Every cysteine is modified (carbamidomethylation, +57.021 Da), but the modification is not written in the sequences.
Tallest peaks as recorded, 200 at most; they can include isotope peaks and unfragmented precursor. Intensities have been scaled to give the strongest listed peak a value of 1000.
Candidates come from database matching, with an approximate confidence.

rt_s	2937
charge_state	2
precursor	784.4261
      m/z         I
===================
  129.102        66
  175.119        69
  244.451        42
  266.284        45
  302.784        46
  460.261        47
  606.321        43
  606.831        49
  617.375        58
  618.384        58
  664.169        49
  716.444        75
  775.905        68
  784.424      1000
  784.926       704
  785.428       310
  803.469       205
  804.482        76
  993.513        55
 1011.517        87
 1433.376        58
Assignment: VKESIPELPDERR
Estimated confidence: 0.90
Modified residues: none; Theoretical neutral mass: 1566.8366 Da; Bond coverage: 4 of 12; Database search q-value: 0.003; Stretches of unproven order: V1-E3, S4-I5, P6-D10, E11-R12
Fragment matches:
ion	m/z
y1+	175.119
y3+	460.261
y10++	606.321
parent-NH3++	775.905
parent++	784.424
parent++ iso1	784.926
parent++ iso2	785.428
y8-H2O+	993.513
y8+	1011.517

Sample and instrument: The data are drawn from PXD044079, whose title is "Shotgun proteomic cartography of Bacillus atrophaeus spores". Sampled organism(s): Bacillus atrophaeus ATCC 9372. Recorded for this sample: strain: ATCC 9372; material: spores; extract: SDS-PAGE single band, trypsin digest. Proteolytic enzyme: trypsin. Instrument for these spectra: Q Exactive HF.